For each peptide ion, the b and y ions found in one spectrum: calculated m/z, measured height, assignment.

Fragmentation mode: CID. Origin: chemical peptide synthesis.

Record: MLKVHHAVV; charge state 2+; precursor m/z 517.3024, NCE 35
217.155 -- 0.11 <y(2)+>
245.132 -- 0.05 <b(2)+>
373.227 -- 0.03 <b(3)+>
373.710 -- 0.01 <b(6)++>
395.240 -- 0.14 <y(7)++>
409.229 -- 0.21 <b(7)++>
425.251 -- 0.08 <y(4)+>
451.782 -- 0.04 <y(8)++>
458.763 -- 1.00 <b(8)++>
472.295 -- 0.06 <b(4)+>
562.310 -- 0.06 <y(5)+>
609.354 -- 0.09 <b(5)+>
661.378 -- 0.06 <y(6)+>
746.413 -- 0.06 <b(6)+>
789.473 -- 0.10 <y(7)+>
817.450 -- 0.10 <b(7)+>
902.557 -- 0.02 <y(8)+>

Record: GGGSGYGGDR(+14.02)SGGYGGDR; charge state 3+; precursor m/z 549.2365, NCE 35
175.119 -- 0.01 <y(1)+>
259.104 -- 0.06 <b(4)+>
316.125 -- 0.03 <b(5)+>
347.167 -- 0.01 <y(3)+>
384.667 -- 0.01 <y(8)++>
404.189 -- 0.13 <y(4)+>
439.691 -- 0.03 <b(10)++>
469.726 -- 0.10 <y(9)++>
479.188 -- 0.10 <b(6)+>
483.207 -- 0.05 <b(11)++>
511.718 -- 0.36 <b(12)++>
527.239 -- 0.13 <y(10)++>
536.210 -- 0.04 <b(7)+>
540.229 -- 0.12 <b(13)++>
555.750 -- 0.08 <y(11)++>
567.252 -- 0.03 <y(5)+>
584.260 -- 0.73 <y(12)++>
593.231 -- 0.01 <b(8)+>
621.760 -- 0.08 <b(14)++>
624.274 -- 0.05 <y(6)+>
650.271 -- 0.02 <b(15)++>
665.792 -- 0.28 <y(13)++>
681.295 -- 0.09 <y(7)+>
694.303 -- 1.00 <y(14)++>
708.258 -- 0.02 <b(9)+>
736.295 -- 0.04 <b(17)++>
737.819 -- 0.19 <y(15)++>
766.330 -- 0.12 <y(16)++>
768.327 -- 0.04 <y(8)+>

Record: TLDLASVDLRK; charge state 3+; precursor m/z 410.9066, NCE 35
215.139 -- 0.30 <b(2)+>
330.166 -- 0.02 <b(3)+>
359.216 -- 0.02 <y(6)++>
394.735 -- 0.09 <y(7)++>
416.298 -- 0.02 <y(3)+>
451.277 -- 0.19 <y(8)++>
508.790 -- 1.00 <y(9)++>
531.325 -- 0.05 <y(4)+>
565.332 -- 0.19 <y(10)++>

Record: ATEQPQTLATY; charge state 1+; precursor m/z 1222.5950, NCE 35
354.166 -- 0.02 <y(3)+>
430.193 -- 0.02 <b(4)+>
568.298 -- 0.04 <y(5)+>
655.305 -- 0.10 <b(6)+>
756.352 -- 0.15 <b(7)+>
793.409 -- 0.84 <y(7)+>
869.436 -- 1.00 <b(8)+>
921.468 -- 0.11 <y(8)+>
940.473 -- 0.78 <b(9)+>
1041.521 -- 0.74 <b(10)+>
1050.510 -- 0.03 <y(9)+>

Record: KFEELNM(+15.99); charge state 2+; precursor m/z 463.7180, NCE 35
166.053 -- 0.39 <y(1)+>
276.171 -- 0.11 <b(2)+>
280.096 -- 0.70 <y(2)+>
381.195 -- 0.07 <b(6)++>
393.180 -- 0.37 <y(3)+>
405.213 -- 0.49 <b(3)+>
522.223 -- 0.28 <y(4)+>
534.256 -- 0.37 <b(4)+>
647.340 -- 1.00 <b(5)+>
651.265 -- 0.08 <y(5)+>
761.383 -- 0.64 <b(6)+>
798.334 -- 0.03 <y(6)+>

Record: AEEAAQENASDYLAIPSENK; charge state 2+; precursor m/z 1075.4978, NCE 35
477.230 -- 0.02 <y(4)+>
574.283 -- 1.00 <y(5)+>
575.293 -- 0.21 <y(10)++>
687.367 -- 0.15 <y(6)+>
729.305 -- 0.01 <b(7)+>
758.404 -- 0.11 <y(7)+>
871.488 -- 0.04 <y(8)+>
914.385 -- 0.03 <b(9)+>
1034.552 -- 0.03 <y(9)+>
1116.444 -- 0.02 <b(11)+>
1149.579 -- 0.02 <y(10)+>
1236.611 -- 0.05 <y(11)+>
1279.507 -- 0.03 <b(12)+>
1307.648 -- 0.03 <y(12)+>
1392.591 -- 0.08 <b(13)+>
1421.691 -- 0.04 <y(13)+>
1463.629 -- 0.13 <b(14)+>
1550.733 -- 0.03 <y(14)+>
1576.713 -- 0.88 <b(15)+>
1678.792 -- 0.01 <y(15)+>

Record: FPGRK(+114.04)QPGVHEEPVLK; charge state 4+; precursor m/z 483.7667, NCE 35
147.113 -- 0.01 <y(1)+>
228.663 -- 0.01 <y(4)++>
245.128 -- 0.02 <b(2)+>
260.197 -- 0.03 <y(2)+>
328.179 -- 0.01 <b(8)+++>
350.698 -- 0.01 <b(5)++>
357.705 -- 0.01 <y(6)++>
359.265 -- 0.02 <y(3)+>
361.202 -- 0.01 <b(9)+++>
368.873 -- 0.02 <y(10)+++>
406.888 -- 0.05 <b(10)+++>
414.727 -- 0.12 <b(6)++>
426.235 -- 0.03 <y(7)++>
449.902 -- 0.03 <b(11)+++>
456.318 -- 0.07 <y(4)+>
458.251 -- 0.02 <b(4)+>
463.254 -- 0.03 <b(7)++>
475.769 -- 0.09 <y(8)++>
491.764 -- 0.01 <b(8)++>
492.916 -- 0.02 <b(12)+++>
504.280 -- 0.02 <y(9)++>
525.267 -- 0.09 <b(13)+++>
541.299 -- 0.02 <b(9)++>
544.306 -- 0.03 <y(13)+++>
552.806 -- 0.16 <y(10)++>
558.290 -- 0.05 <b(14)+++>
563.313 -- 0.66 <y(14)+++>
585.361 -- 0.03 <y(5)+>
595.985 -- 1.00 <b(15)+++>
609.828 -- 0.06 <b(10)++>
616.835 -- 0.02 <y(11)++>
674.349 -- 0.02 <b(11)++>
714.403 -- 0.04 <y(6)+>
738.871 -- 0.03 <b(12)++>
828.448 -- 0.01 <b(6)+>
836.931 -- 0.13 <b(14)++>

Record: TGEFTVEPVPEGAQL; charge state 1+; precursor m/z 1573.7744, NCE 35
614.314 -- 1.00 <y(6)+>
635.304 -- 0.02 <b(6)+>
713.383 -- 0.01 <y(7)+>
764.346 -- 0.07 <b(7)+>
810.436 -- 0.88 <y(8)+>
861.399 -- 0.04 <b(8)+>
939.478 -- 0.62 <y(9)+>
960.467 -- 0.65 <b(9)+>
1038.547 -- 0.07 <y(10)+>
1057.520 -- 0.01 <b(10)+>
1139.594 -- 0.09 <y(11)+>
1186.563 -- 0.20 <b(11)+>
1243.584 -- 0.07 <b(12)+>
1286.663 -- 0.11 <y(12)+>
1314.621 -- 0.32 <b(13)+>
1415.705 -- 0.02 <y(13)+>
1442.680 -- 0.40 <b(14)+>

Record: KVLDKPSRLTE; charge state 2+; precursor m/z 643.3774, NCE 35
228.171 -- 0.03 <b(2)+>
249.108 -- 0.05 <y(2)+>
292.692 -- 0.01 <b(5)++>
341.255 -- 0.07 <b(3)+>
351.693 -- 0.01 <y(6)++>
415.740 -- 0.09 <y(7)++>
456.282 -- 0.44 <b(4)+>
462.785 -- 0.03 <b(8)++>
473.254 -- 0.04 <y(8)++>
518.293 -- 0.03 <y(4)+>
519.327 -- 0.13 <b(9)++>
529.796 -- 0.31 <y(9)++>
569.851 -- 0.79 <b(10)++>
579.330 -- 0.36 <y(10)++>
584.377 -- 0.30 <b(5)+>
605.325 -- 0.03 <y(5)+>
681.429 -- 0.03 <b(6)+>
702.378 -- 1.00 <y(6)+>
768.461 -- 0.02 <b(7)+>
830.473 -- 0.85 <y(7)+>
924.562 -- 0.01 <b(8)+>
945.500 -- 0.23 <y(8)+>
1037.647 -- 0.07 <b(9)+>
1058.584 -- 0.27 <y(9)+>
1138.694 -- 0.07 <b(10)+>
1157.652 -- 0.12 <y(10)+>

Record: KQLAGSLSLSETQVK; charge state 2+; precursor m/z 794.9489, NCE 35
246.181 -- 0.05 <y(2)+>
257.161 -- 0.05 <b(2)+>
370.245 -- 0.12 <b(3)+>
374.240 -- 0.05 <y(3)+>
402.727 -- 0.02 <y(7)++>
441.282 -- 0.19 <b(4)+>
446.243 -- 0.02 <y(8)++>
475.287 -- 0.33 <y(4)+>
493.287 -- 0.03 <b(10)++>
498.303 -- 0.10 <b(5)+>
546.301 -- 0.02 <y(10)++>
557.809 -- 0.03 <b(11)++>
574.812 -- 0.03 <y(11)++>
585.336 -- 0.11 <b(6)+>
604.330 -- 0.17 <y(5)+>
608.333 -- 0.10 <b(12)++>
610.330 -- 0.04 <y(12)++>
666.872 -- 0.09 <y(13)++>
672.362 -- 0.08 <b(13)++>
691.362 -- 0.55 <y(6)+>
698.420 -- 0.29 <b(7)+>
721.896 -- 0.91 <b(14)++>
730.901 -- 0.25 <y(14)++>
785.452 -- 1.00 <b(8)+>
804.446 -- 0.26 <y(7)+>
891.478 -- 0.87 <y(8)+>
898.536 -- 0.27 <b(9)+>
985.568 -- 0.12 <b(10)+>
1004.562 -- 0.41 <y(9)+>
1091.594 -- 0.31 <y(10)+>
1114.610 -- 0.29 <b(11)+>
1148.616 -- 0.93 <y(11)+>
1215.658 -- 0.10 <b(12)+>
1219.653 -- 0.90 <y(12)+>
1332.737 -- 0.86 <y(13)+>
1343.717 -- 0.17 <b(13)+>
1442.785 -- 0.23 <b(14)+>
1460.796 -- 0.18 <y(14)+>

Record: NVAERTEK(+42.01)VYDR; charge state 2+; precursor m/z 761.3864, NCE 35
285.156 -- 0.02 <b(3)+>
290.146 -- 0.02 <y(2)+>
414.198 -- 0.02 <b(4)+>
453.209 -- 0.11 <y(3)+>
476.740 -- 0.01 <y(7)++>
485.751 -- 0.02 <b(8)++>
535.285 -- 0.04 <b(9)++>
552.278 -- 0.10 <y(4)+>
554.791 -- 0.43 <y(8)++>
570.299 -- 0.07 <b(5)+>
619.312 -- 0.03 <y(9)++>
654.831 -- 0.05 <y(10)++>
671.347 -- 0.04 <b(6)+>
674.331 -- 0.01 <b(11)++>
704.365 -- 0.07 <y(11)++>
722.383 -- 0.44 <y(5)+>
800.390 -- 0.33 <b(7)+>
851.426 -- 0.12 <y(6)+>
952.473 -- 0.28 <y(7)+>
970.495 -- 0.16 <b(8)+>
1069.564 -- 0.27 <b(9)+>
1232.627 -- 0.10 <b(10)+>
1347.654 -- 1.00 <b(11)+>

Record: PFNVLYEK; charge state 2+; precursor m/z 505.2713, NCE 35
147.113 -- 0.02 <y(1)+>
245.128 -- 0.24 <b(2)+>
276.155 -- 0.07 <y(2)+>
359.171 -- 0.26 <b(3)+>
439.219 -- 0.22 <y(3)+>
456.745 -- 0.01 <y(7)++>
458.240 -- 0.16 <b(4)+>
552.303 -- 0.28 <y(4)+>
571.324 -- 0.08 <b(5)+>
651.371 -- 0.19 <y(5)+>
734.387 -- 0.06 <b(6)+>
765.414 -- 1.00 <y(6)+>
863.430 -- 0.06 <b(7)+>
912.483 -- 0.28 <y(7)+>